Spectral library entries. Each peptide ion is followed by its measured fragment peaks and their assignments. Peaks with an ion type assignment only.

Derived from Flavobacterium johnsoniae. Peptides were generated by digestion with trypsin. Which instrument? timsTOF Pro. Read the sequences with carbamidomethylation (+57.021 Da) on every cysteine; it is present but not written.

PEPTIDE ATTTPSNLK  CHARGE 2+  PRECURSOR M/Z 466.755
279.665 6 y5++
374.241 6 y3
412.218 18 internal PSNL
461.272 20 y4
541.298 6 y5-NH3
558.327 100 y5
641.366 14 y6-H2O
659.375 22 y6
760.415 44 y7
861.457 5 y8
Confidence: near certain, 99%

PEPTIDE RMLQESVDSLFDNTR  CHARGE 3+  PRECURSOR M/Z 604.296
270.138 4 b2-H2O
364.178 2 b6-H2O++
373.188 7 b6++
390.207 15 y3
401.232 13 b3
413.717 4 b7-H2O++
475.223 2 y8-H2O++
488.208 4 y4-NH3
505.237 29 y4
515.246 4 b9-NH3++
529.295 16 b4
630.337 4 a5
635.286 3 y5-NH3
641.303 3 b5-NH3
652.306 100 y5
658.335 32 b5
727.348 23 b6-H2O
745.363 33 b6
748.373 5 y6-NH3
765.374 21 y6
844.441 12 b7
852.422 29 y7
950.425 6 y8-NH3
959.457 10 b8
967.454 16 y8
1028.482 9 b9-H2O
1046.479 15 b9
Confidence: near certain, 99%